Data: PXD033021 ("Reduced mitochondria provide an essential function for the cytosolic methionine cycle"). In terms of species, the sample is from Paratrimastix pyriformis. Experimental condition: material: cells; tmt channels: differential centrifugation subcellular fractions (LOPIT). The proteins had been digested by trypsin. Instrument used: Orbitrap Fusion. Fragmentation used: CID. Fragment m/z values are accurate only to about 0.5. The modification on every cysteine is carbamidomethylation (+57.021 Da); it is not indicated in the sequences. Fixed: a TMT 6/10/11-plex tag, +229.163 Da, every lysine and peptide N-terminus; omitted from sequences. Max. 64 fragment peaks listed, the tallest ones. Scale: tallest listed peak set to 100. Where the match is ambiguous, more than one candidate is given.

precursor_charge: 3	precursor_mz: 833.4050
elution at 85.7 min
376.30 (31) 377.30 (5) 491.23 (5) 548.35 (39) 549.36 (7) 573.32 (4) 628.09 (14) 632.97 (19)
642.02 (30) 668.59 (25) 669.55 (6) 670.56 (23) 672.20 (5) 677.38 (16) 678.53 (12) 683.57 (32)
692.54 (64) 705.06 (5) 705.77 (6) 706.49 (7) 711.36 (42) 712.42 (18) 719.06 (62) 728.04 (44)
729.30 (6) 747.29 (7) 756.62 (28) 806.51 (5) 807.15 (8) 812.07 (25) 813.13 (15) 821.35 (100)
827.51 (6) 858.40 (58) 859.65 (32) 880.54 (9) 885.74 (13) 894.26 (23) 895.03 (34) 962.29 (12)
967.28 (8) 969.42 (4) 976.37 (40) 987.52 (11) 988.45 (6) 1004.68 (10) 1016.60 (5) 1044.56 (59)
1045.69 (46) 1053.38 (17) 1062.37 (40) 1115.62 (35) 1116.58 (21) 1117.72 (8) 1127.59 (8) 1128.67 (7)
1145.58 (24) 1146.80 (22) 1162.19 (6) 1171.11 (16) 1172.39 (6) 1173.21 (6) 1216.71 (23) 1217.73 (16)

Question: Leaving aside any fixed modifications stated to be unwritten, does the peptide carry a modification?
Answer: No, there is none to report.

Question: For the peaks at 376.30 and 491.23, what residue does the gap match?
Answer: Taking the difference yields 114.93, in agreement with aspartate (D), residue mass 115.03.

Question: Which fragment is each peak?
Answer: {"y_1": 376.30, "y_2": 491.23, "y_3": 548.35, "y_4": 711.36, "y_6": 987.52, "y_8": 1115.62, "y_9": 1216.71, "y_10²⁺": 677.38, "b_5": 729.30, "b_8": 1145.58, "b_9²⁺": 642.02, "b_10²⁺": 692.54, "b_12²⁺": 756.62, "b_14²⁺": 894.26, "b_15²⁺": 976.37, "b_16²⁺": 1004.68, "b_17²⁺": 1062.37, "y_10-H2O²⁺": 668.59, "b_8-H2O": 1127.59, "b_9-H2O²⁺": 632.97, "b_10-H2O²⁺": 683.57, "a_7": 1016.60, "b_11-H2O²⁺ or y_11-H2O²⁺": 719.06, "y_11²⁺ or b_11²⁺": 728.04, "b_13-H2O²⁺ or y_12-H2O²⁺": 812.07, "y_12²⁺ or b_13²⁺": 821.35, "b_6 or y_5": 858.40, "y_13²⁺ or b_14-H2O²⁺": 885.74, "y_7 or b_7": 1044.56, "precursor-H2O³⁺": 827.51, "y_1 isotope": 377.30, "y_3 isotope": 549.36, "y_6 isotope": 988.45, "y_8 isotope": 1116.58, "y_9 isotope": 1217.73}

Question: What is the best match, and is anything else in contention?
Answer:
* GEQQGEWTHTAGEFYGDK 99%